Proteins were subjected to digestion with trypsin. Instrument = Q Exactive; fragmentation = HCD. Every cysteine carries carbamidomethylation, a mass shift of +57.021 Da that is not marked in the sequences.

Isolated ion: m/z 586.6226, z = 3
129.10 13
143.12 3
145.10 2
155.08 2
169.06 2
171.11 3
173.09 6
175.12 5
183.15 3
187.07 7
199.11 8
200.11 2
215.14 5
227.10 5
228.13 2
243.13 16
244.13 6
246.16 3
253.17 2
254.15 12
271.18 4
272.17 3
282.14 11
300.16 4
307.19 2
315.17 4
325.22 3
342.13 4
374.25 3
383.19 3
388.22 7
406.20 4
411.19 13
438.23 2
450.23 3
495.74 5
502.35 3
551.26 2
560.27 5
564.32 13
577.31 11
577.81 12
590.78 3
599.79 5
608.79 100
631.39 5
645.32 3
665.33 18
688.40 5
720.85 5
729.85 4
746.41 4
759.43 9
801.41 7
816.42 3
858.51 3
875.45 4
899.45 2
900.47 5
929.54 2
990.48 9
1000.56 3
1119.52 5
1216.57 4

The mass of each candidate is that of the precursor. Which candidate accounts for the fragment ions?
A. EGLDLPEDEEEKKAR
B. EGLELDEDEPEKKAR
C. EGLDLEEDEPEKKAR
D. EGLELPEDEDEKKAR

D

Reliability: 99%
Explained peaks: internal-GL-CO at 143.12; b2-H2O at 169.06; internal-GL at 171.11; y1 at 175.12; b2 at 187.07; internal-PE-CO at 199.11; internal-LE-CO at 215.14; internal-PE at 227.10; internal-LE at 243.13; y2 at 246.16; b3-H2O at 282.14; b3 at 300.16; y5-H2O++ at 307.19; internal-PED at 342.13; y3 at 374.25; b4-H2O at 411.19; y7++ at 438.23; y8++ at 495.74; y4 at 502.35; y9-H2O++ at 551.26; y9++ at 560.27; y10-H2O++ at 599.79; y10++ at 608.79; y5 at 631.39; y11++ at 665.33; y12-H2O++ at 720.85; y12++ at 729.85; y6 at 746.41; y7 at 875.45; y8 at 990.48; y9 at 1119.52; y10 at 1216.57